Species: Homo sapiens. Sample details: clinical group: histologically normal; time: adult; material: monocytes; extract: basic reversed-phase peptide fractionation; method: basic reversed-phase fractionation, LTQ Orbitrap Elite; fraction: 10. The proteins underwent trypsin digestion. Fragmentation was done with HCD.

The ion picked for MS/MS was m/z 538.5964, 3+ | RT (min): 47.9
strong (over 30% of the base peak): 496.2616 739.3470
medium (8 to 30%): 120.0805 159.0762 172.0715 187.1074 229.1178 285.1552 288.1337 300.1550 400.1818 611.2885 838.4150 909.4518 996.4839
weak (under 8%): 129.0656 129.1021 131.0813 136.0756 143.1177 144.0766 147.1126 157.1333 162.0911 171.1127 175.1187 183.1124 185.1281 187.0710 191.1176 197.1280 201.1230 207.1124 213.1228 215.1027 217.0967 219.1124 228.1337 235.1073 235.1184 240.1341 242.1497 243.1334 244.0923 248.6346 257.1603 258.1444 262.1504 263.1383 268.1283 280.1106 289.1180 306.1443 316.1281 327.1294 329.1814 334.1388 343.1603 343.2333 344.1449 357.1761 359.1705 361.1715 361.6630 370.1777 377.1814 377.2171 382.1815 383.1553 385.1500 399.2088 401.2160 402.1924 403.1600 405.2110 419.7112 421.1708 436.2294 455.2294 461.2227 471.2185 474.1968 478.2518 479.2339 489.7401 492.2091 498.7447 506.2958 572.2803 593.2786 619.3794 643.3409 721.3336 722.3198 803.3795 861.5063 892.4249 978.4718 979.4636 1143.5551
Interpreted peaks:
175.12: y(1) +R
262.15: y(2) +S
399.21: y(3) +H
496.26: y(4) +P
248.63: y(4)^2+
611.29: y(5) +D
306.14: y(5)^2+
739.35: y(6) +Q
370.18: y(6)^2+
838.42: y(7) +V
419.71: y(7)^2+
909.45: y(8) +A
455.23: y(8)^2+
996.48: y(9) +S
498.74: y(9)^2+
1143.56: y(10) +F
572.28: y(10)^2+
172.07: b(2) +(+43.01)-GA
285.16: b(3) +L
400.18: b(4) +D
471.22: b(5) +A
382.18: y(3)-NH3
478.25: y(4)-H2O
479.23: y(4)-NH3
593.28: y(5)-H2O
721.33: y(6)-H2O
722.32: y(6)-NH3
361.17: y(6)-H2O^2+
361.66: y(6)-NH3^2+
892.42: y(8)-NH3
978.47: y(9)-H2O
979.46: y(9)-NH3
489.74: y(9)-H2O^2+
144.08: a(2)
257.16: a(3)
131.08: int SA-CO
143.12: int AV-CO
157.13: int AL-CO
159.08: int SA
171.11: int AV
185.13: int AL
187.07: int DA
191.12: int AF-CO
201.12: int LD-CO
207.11: int FS-CO
217.10: int FS-H2O
219.11: int AF
228.13: int VQ
229.12: int LD
235.11: int FS
235.12: int PH
240.13: int SAV-H2O
244.09: int QD
258.14: int SAV
300.16: int ALD
334.14: int DAF
343.16: int VQD
377.18: int AFSA
405.21: int FSAV
421.17: int DAFS
120.08: Imm-F
Ranking:
* (+43.01)-GALDAFSAVQDPHSR (confidence 99%)
Modifications: carbamylation on the N-terminus | Elemental formula: C68H104N22O24 | Bonds covered: 13 of 14 | Source protein: Neutrophil cytosol factor 2 (NCF2, P19878) | Protein positions: 24-38 | Observed mass: 1612.767 Da | Residues the ladder does not order: G1-A2